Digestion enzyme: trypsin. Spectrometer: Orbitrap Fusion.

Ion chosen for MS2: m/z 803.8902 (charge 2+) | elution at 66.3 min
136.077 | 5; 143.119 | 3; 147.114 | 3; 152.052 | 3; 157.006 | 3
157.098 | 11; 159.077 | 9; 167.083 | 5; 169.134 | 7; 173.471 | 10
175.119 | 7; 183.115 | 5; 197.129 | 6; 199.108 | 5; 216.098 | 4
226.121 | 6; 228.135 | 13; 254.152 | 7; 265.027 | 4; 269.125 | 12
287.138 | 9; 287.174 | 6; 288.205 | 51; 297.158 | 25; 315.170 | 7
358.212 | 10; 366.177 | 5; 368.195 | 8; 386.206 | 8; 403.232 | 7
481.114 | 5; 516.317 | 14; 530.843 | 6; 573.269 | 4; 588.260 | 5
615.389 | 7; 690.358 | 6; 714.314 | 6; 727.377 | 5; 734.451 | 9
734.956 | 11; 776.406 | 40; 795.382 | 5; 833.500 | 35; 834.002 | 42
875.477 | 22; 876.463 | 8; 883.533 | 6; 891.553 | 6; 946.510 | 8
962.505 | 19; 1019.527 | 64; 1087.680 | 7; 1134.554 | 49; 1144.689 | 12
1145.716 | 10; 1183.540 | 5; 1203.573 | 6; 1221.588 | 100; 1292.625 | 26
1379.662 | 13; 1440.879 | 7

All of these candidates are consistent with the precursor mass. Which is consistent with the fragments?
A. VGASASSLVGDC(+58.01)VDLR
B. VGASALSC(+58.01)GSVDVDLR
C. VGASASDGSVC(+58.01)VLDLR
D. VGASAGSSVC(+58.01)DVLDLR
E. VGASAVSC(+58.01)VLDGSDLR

Option C, VGASASDGSVC(+58.01)VLDLR.

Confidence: confident
Fragment matches: 157.098: b2, 159.077: int. AS, 175.119: y1, 216.098: int. GAS, 228.135: b3, 287.138: int. GASA, 287.174: a4, 288.205: y2, 297.158: b4-18, 315.170: b4, 358.212: a5, 368.195: b5-18, 386.206: b5, 403.232: y3, 516.317: y4, 588.260: b7, 615.389: y5, 714.314: b9-18, 776.406: y6, 795.382: prec-17(2+), 875.477: y7, 962.505: y8, 1019.527: y9, 1134.554: y10, 1203.573: y11-18, 1221.588: y11, 1292.625: y12, 1379.662: y13